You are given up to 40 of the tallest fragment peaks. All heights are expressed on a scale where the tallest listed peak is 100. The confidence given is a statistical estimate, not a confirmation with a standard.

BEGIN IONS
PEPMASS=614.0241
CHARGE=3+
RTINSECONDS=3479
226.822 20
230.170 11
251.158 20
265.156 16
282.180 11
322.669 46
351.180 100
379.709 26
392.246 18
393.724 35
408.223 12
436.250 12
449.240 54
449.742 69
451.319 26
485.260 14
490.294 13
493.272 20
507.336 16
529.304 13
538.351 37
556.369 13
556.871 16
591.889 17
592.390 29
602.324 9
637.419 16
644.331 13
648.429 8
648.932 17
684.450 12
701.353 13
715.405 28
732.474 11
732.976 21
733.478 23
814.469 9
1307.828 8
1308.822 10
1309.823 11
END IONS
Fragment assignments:
y(1) +K(tmtpro)	451.32
y(2) +S	538.35
y(3) +V	637.42
b(2) +(tmtpro)-QG	490.29
b(4) +PQ	715.41
b(5) +V	814.47
Proposed peptide: (tmtpro)-QGPQVAGNFVSK(tmtpro), good, 90%
Modified residues: a TMTpro tag on the N-terminus and a TMTpro tag on K12
Theoretical neutral mass: 1839.0500 Da
Explained intensity: 15%
Bond coverage: 6 of 11
From protein: Flagellar protein FlgN (B9G79_15680, A0A1Z3NBP8)
Organism: Bdellovibrio bacteriovorus
Precursor neutral mass: 1839.050 Da
Stretches of unproven order: Q1-G2, P3-Q4, A6-F9

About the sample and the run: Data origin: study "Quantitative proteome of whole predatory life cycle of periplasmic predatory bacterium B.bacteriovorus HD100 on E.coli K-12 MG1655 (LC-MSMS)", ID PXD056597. This sample is of Bdellovibrio bacteriovorus HD100 origin. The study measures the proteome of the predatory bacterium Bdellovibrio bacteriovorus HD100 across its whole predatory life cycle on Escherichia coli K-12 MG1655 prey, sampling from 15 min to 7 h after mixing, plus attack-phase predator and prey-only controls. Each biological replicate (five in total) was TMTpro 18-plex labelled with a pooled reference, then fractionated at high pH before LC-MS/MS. Experimental condition: strain: HD100 and K-12 MG1655; material: cell pellet; genotype: wild type; medium: Ca/HEPES buffer. Digestion of the proteins employed trypsin. Spectra from Orbitrap Fusion Lumos.